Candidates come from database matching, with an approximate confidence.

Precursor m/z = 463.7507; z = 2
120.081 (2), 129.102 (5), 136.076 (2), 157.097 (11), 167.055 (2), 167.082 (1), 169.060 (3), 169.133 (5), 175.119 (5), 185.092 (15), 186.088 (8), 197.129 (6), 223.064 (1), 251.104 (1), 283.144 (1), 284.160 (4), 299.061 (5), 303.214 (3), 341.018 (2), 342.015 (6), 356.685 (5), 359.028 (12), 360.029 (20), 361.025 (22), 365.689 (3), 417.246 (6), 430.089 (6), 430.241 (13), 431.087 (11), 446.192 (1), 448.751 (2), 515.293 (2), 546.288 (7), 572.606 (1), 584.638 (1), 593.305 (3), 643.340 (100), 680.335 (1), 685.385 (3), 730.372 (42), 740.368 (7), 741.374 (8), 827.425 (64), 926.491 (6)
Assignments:
175.119: y1 +R
417.246: y3 +LE
546.288: y4 +E
643.340: y5 +P
730.372: y6 +S
365.689: y6^2+
827.425: y7 +P
197.129: b2 +VP
284.160: b3 +S
356.685: y6-18^2+
169.133: a2
926.491: precursor
157.097: int. PS-28
167.082: int. PS-18
185.092: int. PS
Proposed sequence: VPSPELER [near certain]
PTMs: none | Molecular formula: C40H67N11O14 | Intensity explained: 64% | Bonds covered: 6 of 7 | Stretches of unproven order: L6-E7

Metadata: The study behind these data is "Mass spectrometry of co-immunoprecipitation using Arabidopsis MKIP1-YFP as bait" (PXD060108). The sample under study is from Arabidopsis thaliana. Recorded for this sample: strain: Col-0; extract: anti-YFP co-immunoprecipitate. The peptides come from proteins digested with trypsin. MS/MS acquired on Q Exactive. The peak lists were processed by MaxQuant, which moves fragments of known charge to their 1+ m/z.